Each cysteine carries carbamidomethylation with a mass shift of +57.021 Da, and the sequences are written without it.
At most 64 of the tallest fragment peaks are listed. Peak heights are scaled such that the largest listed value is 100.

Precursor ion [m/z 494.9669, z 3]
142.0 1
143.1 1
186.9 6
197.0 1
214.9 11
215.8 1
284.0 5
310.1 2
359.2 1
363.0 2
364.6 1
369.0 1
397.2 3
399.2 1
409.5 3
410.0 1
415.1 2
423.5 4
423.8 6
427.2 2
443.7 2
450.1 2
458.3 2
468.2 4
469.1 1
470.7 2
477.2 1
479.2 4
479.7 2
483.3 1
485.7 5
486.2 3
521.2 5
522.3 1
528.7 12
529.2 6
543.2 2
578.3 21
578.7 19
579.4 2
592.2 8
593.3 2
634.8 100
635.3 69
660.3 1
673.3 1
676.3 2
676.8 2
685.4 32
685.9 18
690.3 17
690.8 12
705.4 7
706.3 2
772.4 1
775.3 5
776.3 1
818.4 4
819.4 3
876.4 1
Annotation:
543.2 → y5
443.7 → y9^2
479.2 → y10^2
528.7 → y11^2
578.3 → y12^2
634.8 → y13^2
685.4 → y14^2
427.2 → b4
214.9 → b2 or y4-H2O^2
Best hit: ITIVVAGASKPAVEK (confidence 99%)
Formula: C67H119N17O20
Mass error: -1.9 ppm
Bonds covered: 7 of 14
Measured neutral mass: 1481.879 Da

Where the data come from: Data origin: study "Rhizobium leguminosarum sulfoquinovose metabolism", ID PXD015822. Taxonomy: Rhizobium cf. leguminosarum. Digestion was done with trypsin. Recorded with CID fragmentation (instrument: LTQ Orbitrap Elite). Fragments were measured at unit resolution, so match them within 0.5 m/z.